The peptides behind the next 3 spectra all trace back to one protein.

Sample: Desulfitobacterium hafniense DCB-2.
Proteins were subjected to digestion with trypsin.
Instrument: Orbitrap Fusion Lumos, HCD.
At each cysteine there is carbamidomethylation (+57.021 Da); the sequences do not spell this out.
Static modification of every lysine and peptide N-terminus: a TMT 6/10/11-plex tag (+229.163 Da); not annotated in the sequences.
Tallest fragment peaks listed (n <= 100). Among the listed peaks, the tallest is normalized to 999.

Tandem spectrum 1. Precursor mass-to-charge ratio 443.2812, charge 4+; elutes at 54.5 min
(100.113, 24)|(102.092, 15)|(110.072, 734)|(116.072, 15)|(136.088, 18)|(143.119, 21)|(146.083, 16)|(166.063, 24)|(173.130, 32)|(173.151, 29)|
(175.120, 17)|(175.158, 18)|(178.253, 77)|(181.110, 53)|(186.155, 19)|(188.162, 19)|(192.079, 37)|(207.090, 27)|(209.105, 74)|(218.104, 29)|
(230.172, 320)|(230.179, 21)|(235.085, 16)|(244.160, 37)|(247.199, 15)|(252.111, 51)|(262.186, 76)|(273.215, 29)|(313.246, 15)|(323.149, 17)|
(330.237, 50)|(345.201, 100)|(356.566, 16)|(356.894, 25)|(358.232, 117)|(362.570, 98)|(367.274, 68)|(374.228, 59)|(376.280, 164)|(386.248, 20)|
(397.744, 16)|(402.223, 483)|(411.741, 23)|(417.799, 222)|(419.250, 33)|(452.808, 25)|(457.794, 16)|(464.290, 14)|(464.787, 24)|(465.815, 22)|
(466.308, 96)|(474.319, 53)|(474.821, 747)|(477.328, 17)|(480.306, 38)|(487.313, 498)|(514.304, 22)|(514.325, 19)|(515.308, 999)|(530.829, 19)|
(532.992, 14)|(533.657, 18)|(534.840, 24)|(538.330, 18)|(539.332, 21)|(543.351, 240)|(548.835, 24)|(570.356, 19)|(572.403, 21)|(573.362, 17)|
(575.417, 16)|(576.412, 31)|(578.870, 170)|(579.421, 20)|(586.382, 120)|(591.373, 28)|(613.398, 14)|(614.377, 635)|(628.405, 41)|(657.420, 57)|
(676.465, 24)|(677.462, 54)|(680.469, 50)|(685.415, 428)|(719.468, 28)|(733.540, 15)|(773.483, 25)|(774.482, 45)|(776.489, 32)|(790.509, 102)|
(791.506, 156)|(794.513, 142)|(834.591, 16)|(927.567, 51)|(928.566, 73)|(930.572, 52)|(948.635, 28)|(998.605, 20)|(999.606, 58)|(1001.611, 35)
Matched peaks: 376.280 y1; 733.540 y2; 367.274 y2^2+; 834.591 y3; 417.799 y3^2+; 948.635 y4; 474.821 y4^2+; 543.351 y5^2+; 362.570 y5^3+; 578.870 y6^2+; 386.248 y6^3+; 628.405 y7^2+; 345.201 b1; 402.223 b2; 515.308 b3; 614.377 b4; 685.415 b5; 411.741 b6^2+; 465.815 y4-18^2+; 466.308 y4-17^2+; 534.840 y5-17^2+; 570.356 y6-17^2+; 374.228 a2; 487.313 a3; 586.382 a4; 657.420 a5; 181.110 internal-AH-28; 209.105 internal-AH; 252.111 internal-HN; 323.149 internal-AHN; 573.362 internal-NTK; 110.072 Imm-H; 230.172 intact tag
Proposed sequence: DGIVAHNTKK, firm, 99%

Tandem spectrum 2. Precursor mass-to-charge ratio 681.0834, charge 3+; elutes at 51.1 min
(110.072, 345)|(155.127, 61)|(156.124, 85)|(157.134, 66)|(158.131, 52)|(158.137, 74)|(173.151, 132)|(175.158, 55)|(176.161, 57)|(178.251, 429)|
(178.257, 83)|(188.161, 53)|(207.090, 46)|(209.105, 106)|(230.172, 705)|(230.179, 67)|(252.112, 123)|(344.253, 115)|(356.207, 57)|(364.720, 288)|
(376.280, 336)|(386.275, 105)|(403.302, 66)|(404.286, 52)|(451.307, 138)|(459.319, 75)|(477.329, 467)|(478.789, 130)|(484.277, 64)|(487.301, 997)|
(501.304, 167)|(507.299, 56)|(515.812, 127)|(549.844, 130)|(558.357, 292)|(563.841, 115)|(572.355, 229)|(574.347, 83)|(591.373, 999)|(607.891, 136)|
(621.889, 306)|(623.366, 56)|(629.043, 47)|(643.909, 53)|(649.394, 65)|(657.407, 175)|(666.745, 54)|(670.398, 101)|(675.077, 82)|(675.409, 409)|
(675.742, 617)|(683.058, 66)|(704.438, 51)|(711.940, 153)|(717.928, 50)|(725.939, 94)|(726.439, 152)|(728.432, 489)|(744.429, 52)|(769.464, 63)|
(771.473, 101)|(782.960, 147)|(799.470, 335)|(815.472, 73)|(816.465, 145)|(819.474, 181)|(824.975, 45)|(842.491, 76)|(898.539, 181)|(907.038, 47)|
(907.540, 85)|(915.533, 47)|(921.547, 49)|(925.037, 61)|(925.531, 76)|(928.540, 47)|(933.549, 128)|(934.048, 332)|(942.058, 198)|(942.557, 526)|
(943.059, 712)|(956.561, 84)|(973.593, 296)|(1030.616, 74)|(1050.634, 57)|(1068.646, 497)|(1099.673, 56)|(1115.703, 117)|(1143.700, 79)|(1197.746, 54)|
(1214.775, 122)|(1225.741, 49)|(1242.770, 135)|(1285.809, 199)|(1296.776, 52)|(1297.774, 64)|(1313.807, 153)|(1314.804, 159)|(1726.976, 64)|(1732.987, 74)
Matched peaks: 376.280 y1; 477.329 y2; 591.373 y3; 728.432 y4; 364.720 y4^2+; 799.470 y5; 898.539 y6; 1068.646 y8; 386.275 b1; 501.304 b2; 973.593 b4; 487.301 b4^2+; 1030.616 b5; 515.812 b5^2+; 1143.700 b6; 572.355 b6^2+; 1242.770 b7; 621.889 b7^2+; 1313.807 b8; 657.407 b8^2+; 725.939 b9^2+; 782.960 b10^2+; 459.319 y2-18; 574.347 y3-17; 356.207 y4-17^2+; 1050.634 y8-18; 819.474 y11-18^2+; 484.277 b2-17; 956.561 b4-17; 478.789 b4-17^2+; 507.299 b5-17^2+; 563.841 b6-17^2+; 1225.741 b7-17; 1296.776 b8-17; 824.975 b11-17^2+; 1115.703 a6; 1214.775 a7; 1285.809 a8; 675.077 precursor-18^3+; 675.409 precursor-17^3+; 209.105 internal-AH; 252.112 internal-HN; 110.072 Imm-H; 230.172 intact tag; 675.742 precursor-17^3+ M+1; 726.439 b9^2+ M+1; 1297.774 b8-17 M+1; 1314.804 b8 M+1
Proposed sequence: RDKDGIVAHNTK, firm, 99%

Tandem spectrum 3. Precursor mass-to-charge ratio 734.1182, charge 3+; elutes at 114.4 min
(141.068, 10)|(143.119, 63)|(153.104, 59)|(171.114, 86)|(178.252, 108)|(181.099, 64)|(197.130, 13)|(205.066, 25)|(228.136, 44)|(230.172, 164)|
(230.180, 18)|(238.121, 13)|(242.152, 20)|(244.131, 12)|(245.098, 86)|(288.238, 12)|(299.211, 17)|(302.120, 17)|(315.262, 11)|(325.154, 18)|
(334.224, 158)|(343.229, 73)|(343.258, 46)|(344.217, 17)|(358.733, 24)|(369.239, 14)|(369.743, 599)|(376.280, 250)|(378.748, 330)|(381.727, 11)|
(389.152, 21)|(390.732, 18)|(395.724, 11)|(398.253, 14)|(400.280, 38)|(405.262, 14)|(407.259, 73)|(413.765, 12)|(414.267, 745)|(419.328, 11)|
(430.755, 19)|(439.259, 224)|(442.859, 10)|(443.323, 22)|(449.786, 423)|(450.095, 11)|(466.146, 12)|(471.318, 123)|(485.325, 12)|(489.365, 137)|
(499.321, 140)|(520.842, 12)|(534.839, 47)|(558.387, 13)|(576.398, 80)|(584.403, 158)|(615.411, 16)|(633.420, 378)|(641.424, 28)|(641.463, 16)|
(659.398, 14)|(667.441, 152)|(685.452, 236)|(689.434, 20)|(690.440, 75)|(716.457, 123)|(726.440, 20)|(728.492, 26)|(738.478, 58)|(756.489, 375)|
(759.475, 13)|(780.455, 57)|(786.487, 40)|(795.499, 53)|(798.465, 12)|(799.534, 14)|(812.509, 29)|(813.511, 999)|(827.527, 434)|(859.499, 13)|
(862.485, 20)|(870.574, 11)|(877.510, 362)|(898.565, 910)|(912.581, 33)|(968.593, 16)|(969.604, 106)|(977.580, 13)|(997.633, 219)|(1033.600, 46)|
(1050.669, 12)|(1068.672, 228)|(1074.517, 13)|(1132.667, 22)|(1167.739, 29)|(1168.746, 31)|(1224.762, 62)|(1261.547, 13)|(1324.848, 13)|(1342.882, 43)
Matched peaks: 376.280 y1; 489.365 y2; 576.398 y3; 633.420 y4; 780.455 y5; 390.732 y5^2+; 877.510 y6; 439.259 y6^2+; 1033.600 y8; 1132.667 y9; 343.258 b1; 400.280 b2; 471.318 b3; 584.403 b4; 685.452 b5; 756.489 b6; 827.527 b7; 898.565 b8; 997.633 b9; 1068.672 b10; 1167.739 b11; 1224.762 b12; 558.387 y3-18; 615.411 y4-18; 716.457 y5-64; 358.733 y5-64^2+; 381.727 y5-18^2+; 813.511 y6-64; 859.499 y6-18; 407.259 y6-64^2+; 912.581 y7-64; 969.604 y8-64; 667.441 b5-18; 738.478 b6-18; 1050.669 b10-18; 315.262 a1; 443.323 a3; 728.492 a6; 799.534 a7; 870.574 a8; 143.119 internal-AV-28; 171.114 internal-AV; 197.130 internal-VP; 205.066 internal-M(ox)G; 228.136 internal-AVG; 242.152 internal-GAL; 244.131 internal-TAA; 245.098 internal-PM(ox); 302.120 internal-PM(ox)G; 389.152 internal-PM(ox)GS; 230.172 intact tag; 1168.746 b11 M+1
Proposed sequence: IGALTAAAVAVGVPM(ox)GSLK, firm, 99%

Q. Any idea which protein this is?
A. 4Fe-4S ferredoxin iron-sulfur binding domain protein (Dhaf_3360, B8G2M8).

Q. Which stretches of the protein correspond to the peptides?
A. IGALTAAAVAVGVPMGSLK (16-34), RDKDGIVAHNTK (121-132), DGIVAHNTKK (124-133).

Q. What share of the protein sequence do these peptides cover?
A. 14% coverage, from 32 of 224 residues.